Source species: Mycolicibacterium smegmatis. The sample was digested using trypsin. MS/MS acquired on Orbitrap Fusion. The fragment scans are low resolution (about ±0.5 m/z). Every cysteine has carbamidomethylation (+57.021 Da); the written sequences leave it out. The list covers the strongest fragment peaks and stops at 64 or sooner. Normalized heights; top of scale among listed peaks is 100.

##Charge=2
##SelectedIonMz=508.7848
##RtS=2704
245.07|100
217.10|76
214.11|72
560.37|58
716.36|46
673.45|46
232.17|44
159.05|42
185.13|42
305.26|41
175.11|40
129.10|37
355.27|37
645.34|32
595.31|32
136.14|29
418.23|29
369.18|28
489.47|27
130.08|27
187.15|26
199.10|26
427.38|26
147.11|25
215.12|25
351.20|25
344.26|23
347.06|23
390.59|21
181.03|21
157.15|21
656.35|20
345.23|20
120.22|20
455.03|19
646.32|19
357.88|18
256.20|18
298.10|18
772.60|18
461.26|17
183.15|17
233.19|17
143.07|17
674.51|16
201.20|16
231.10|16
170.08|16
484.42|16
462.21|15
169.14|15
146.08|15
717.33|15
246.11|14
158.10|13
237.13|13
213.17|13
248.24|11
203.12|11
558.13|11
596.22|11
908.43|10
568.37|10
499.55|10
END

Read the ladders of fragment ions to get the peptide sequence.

Precursor m/z 508.7848 at 2+ works out to 1015.555 Da neutral mass.

We read the y series from the C-terminus, starting from water plus a proton (19.018):
y1 147.11: +128.09 = K/Q
y2 248.24: +101.13 = T
y3 305.26: +57.02 = G
y4 418.23: +112.97 = L/I
y5 489.47: +71.24 = A
y6 560.37: +70.90 = A
y7 673.45: +113.08 = L/I
y8 772.60: +99.15 = V
Last y -> MH+ (whole peptide): 243.96 = a gap that may be D + E, or F + P, or L/I + M, or M(+15.99) + P (this step gives no order)

The b ladder begins at 1.007 (a proton) and is read from the N-terminus:
b2 245.07: +244.06 = a gap that may be D + E, or F + P, or L/I + M, or M(+15.99) + P (this step gives no order)
b3 344.26: +99.19 = V

That gives (244.06 Da)VLAALGT(K/Q); these steps do not settle the rest. Any L could be I.

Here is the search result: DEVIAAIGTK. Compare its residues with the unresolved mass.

- DE: calculated 244.070, observed 244.06
The whole peptide comes to 1015.555 Da, against 1015.555 measured.

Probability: 99%
Labelled peaks:
147.11: y1
248.24: y2
305.26: y3
418.23: y4
489.47: y5
560.37: y6
673.45: y7
772.60: y8
245.07: b2
344.26: b3
129.10: y1-H2O
217.10: a2
674.51: y7 M+1